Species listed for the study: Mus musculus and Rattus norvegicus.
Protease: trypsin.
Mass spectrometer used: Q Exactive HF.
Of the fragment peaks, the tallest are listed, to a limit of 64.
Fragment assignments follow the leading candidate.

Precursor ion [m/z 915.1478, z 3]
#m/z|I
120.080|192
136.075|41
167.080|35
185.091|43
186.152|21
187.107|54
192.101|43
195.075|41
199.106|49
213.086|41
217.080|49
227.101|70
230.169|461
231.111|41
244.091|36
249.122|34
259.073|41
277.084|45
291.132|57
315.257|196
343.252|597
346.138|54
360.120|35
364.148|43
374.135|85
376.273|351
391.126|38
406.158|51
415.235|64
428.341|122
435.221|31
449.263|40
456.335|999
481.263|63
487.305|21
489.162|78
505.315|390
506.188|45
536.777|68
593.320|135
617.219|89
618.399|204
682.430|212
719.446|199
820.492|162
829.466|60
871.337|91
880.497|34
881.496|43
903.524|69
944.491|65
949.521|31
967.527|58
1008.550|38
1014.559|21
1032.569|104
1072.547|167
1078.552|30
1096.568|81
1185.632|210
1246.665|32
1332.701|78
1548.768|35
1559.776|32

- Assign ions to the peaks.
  {"376.27": "y1", "505.32": "y2", "618.40": "y3", "719.45": "y4", "820.49": "y5", "967.53": "y6", "1096.57": "y7", "343.25": "b1", "456.34": "b2", "682.43": "b4", "829.47": "b5", "944.49": "b6", "1072.55": "b7", "1185.63": "b8", "1332.70": "b9", "1548.77": "b11", "487.31": "y2-H2O", "903.52": "y6-CH4SO", "949.52": "y6-H2O", "1032.57": "y7-CH4SO", "1078.55": "y7-H2O", "1246.67": "y9-CH4SO", "880.50": "b6-CH4SO", "1008.55": "b7-CH4SO", "315.26": "a1", "428.34": "a2", "199.11": "PE-CO internal", "217.08": "TD internal", "227.10": "PE internal", "231.11": "FT-H2O internal", "244.09": "DQ internal", "249.12": "FT internal", "259.07": "EM[Oxidation]-H2O internal", "277.08": "EM[Oxidation] internal", "346.14": "FTD-H2O internal", "364.15": "FTD internal", "374.14": "PEM[Oxidation] internal", "391.13": "M[Oxidation]DQ internal", "489.16": "PEM[Oxidation]D internal", "617.22": "PEM[Oxidation]DQ internal", "120.08": "Imm-F", "230.17": "whole tag"}

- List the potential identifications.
    [TMT6plex]-LIPEM[Oxidation]DQIFTDVEM[Oxidation]TTLEK[TMT6plex] (confidence 0.90)

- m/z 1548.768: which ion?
  You are looking at b11 at m/z 1548.768, which corresponds to the first 11 residues (LIPEMDQIFTD), charge 1+.

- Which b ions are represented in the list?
  b1, b2, b4, b5, b6, b7, b8, b9 and b11.